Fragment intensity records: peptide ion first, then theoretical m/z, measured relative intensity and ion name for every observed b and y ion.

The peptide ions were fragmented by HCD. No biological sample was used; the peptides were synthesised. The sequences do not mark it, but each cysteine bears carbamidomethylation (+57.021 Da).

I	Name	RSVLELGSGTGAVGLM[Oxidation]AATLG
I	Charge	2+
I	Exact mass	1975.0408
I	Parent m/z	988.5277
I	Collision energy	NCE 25
peak;mass/charge;Int.;label
1;189.123;5;y2
2;290.171;7;y3
3;343.209;4;b3
4;456.293;9;b4
5;579.281;7;y6
6;585.336;34;b5
7;642.849;9;b14^2+
8;698.420;53;b6
9;699.391;17;b15^2+
10;749.386;8;y8
11;772.909;63;b16^2+
12;808.427;74;b17^2+
13;842.473;19;b8
14;843.946;62;b18^2+
15;848.455;7;y9
16;894.470;90;b19^2+
17;919.492;17;y10
18;951.012;23;b20^2+
19;1000.542;23;b10
20;1128.601;38;b12
21;1227.669;100;b13
22;1284.691;16;b14
23;1397.775;31;b15
24;1544.810;18;b16
25;1615.847;7;b17

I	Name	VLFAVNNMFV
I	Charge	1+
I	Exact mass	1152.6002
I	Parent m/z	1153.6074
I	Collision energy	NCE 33
peak;mass/charge;Int.;label
1;213.160;61;b2
2;265.155;23;y2
3;360.228;96;b3
4;431.265;100;b4
5;530.334;14;b5
6;758.420;13;b7
7;889.460;15;b8

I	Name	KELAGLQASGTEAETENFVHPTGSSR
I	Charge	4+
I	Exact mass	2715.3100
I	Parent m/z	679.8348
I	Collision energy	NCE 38
peak;mass/charge;Int.;label
1;175.119;7;y1
2;258.145;5;b2
3;262.151;2;y2
4;302.656;2;y6^2+
5;306.689;2;b6^2+
6;349.183;2;y3
7;370.719;4;b7^2+
8;371.186;10;y7^2+
9;371.229;5;b3
10;420.720;2;y8^2+
11;442.266;5;b4
12;449.753;1;b9^2+
13;494.254;2;y9^2+
14;499.287;16;b5
15;507.252;7;y5
16;528.788;1;b11^2+
17;551.275;8;y10^2+
18;604.305;100;y6
19;612.372;20;b6
20;615.797;5;y11^2+
21;666.321;11;y12^2+
22;730.842;7;y13^2+
23;740.430;12;b7
24;741.364;45;y7
25;766.360;7;y14^2+
26;811.467;7;b8
27;830.882;2;y15^2+
28;840.432;15;y8
29;898.499;2;b9
30;953.432;1;y18^2+
31;955.521;4;b10
32;987.501;6;y9
33;988.484;2;b19^2+
34;1056.568;1;b11
35;1101.544;5;y10
36;1185.611;2;b12
37;1230.586;4;y11
38;1331.634;3;y12
39;1460.676;1;y13

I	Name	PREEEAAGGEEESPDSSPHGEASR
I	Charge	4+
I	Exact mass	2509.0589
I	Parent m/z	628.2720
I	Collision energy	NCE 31
peak;mass/charge;Int.;label
1;175.119;4;y1
2;321.148;5;b5^2+
3;328.659;5;y6^2+
4;333.188;6;y3
5;348.156;5;y10^3+
6;356.667;11;b6^2+
7;377.186;7;y7^2+
8;380.507;20;y11^3+
9;392.185;5;b7^2+
10;409.518;8;y12^3+
11;420.696;8;b8^2+
12;420.702;8;y8^2+
13;449.207;4;b9^2+
14;464.218;15;y9^2+
15;512.246;4;b4
16;513.728;14;b10^2+
17;519.252;16;y5
18;521.731;17;y10^2+
19;570.257;100;y11^2+
20;578.249;14;b11^2+
21;613.773;70;y12^2+
22;641.289;14;b5
23;642.771;11;b12^2+
24;656.311;4;y6
25;678.295;29;y13^2+
26;686.287;6;b13^2+
27;712.326;34;b6
28;742.816;27;y14^2+
29;753.364;29;y7
30;783.363;40;b7
31;807.337;7;y15^2+
32;840.385;27;b8
33;840.396;27;y8
34;864.359;11;y17^2+
35;897.406;20;b9
36;927.428;7;y9
37;1026.449;16;b10
38;1139.508;8;y11
39;1155.491;4;b11

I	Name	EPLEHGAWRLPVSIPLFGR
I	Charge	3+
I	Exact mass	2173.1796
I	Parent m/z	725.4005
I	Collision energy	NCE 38
peak;mass/charge;Int.;label
1;175.119;33;y1
2;227.103;9;b2
3;232.140;5;y2
4;295.176;11;y5^2+
5;379.209;6;y3
6;589.346;67;y5
7;702.430;7;y6
8;720.927;14;y12^2+
9;756.446;11;y13^2+
10;784.957;100;y14^2+
11;789.462;31;y7
12;853.486;88;y15^2+
13;888.530;6;y8
14;918.007;27;y16^2+
15;974.549;29;y17^2+
16;985.583;43;y9
17;1098.667;14;y10

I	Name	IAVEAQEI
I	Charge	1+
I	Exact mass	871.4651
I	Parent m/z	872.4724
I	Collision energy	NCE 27
peak;mass/charge;Int.;label
1;132.102;23;y1
2;185.128;46;b2
3;261.145;25;y2
4;284.197;42;b3
5;389.203;49;y3
6;413.239;72;b4
7;460.240;29;y4
8;484.277;64;b5
9;589.283;20;y5
10;612.335;92;b6
11;688.351;19;y6
12;741.378;100;b7
13;759.388;5;y7

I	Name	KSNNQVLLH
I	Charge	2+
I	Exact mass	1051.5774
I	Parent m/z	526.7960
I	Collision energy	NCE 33
peak;mass/charge;Int.;label
1;156.077;100;y1
2;216.134;3;b2
3;269.161;14;y2
4;286.643;1;b5^2+
5;382.245;5;y3
6;481.313;3;y4
7;572.279;4;b5
8;671.347;6;b6
9;723.415;1;y6
10;784.431;8;b7
11;837.458;4;y7
12;897.515;14;b8
13;924.490;11;y8

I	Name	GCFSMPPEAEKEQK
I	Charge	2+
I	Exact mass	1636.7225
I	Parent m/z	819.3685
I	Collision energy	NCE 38
peak;mass/charge;Int.;label
1;147.113;15;y1
2;218.059;68;b2
3;365.128;16;b3
4;452.160;15;b4
5;528.272;27;y9^2+
6;532.309;18;y4
7;732.389;17;y6
8;958.484;45;y8
9;1055.537;100;y9

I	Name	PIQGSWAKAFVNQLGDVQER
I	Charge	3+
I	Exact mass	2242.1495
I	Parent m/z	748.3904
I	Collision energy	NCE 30
peak;mass/charge;Int.;label
1;175.119;21;y1
2;211.144;53;b2
3;304.162;7;y2
4;339.203;27;b3
5;432.220;8;y3
6;531.289;31;y4
7;646.315;10;y5
8;669.336;15;b6
9;703.337;100;y6
10;714.375;11;b13^2+
11;740.373;20;b7
12;752.399;17;y13^2+
13;787.918;14;y14^2+
14;816.421;49;y7
15;880.958;12;y15^2+
16;944.480;24;y8
17;952.984;25;y17^2+
18;1017.014;32;y18^2+
19;1058.522;32;y9
20;1073.556;10;y19^2+
21;1086.573;12;b10
22;1157.591;18;y10
23;1304.659;16;y11
24;1375.696;16;y12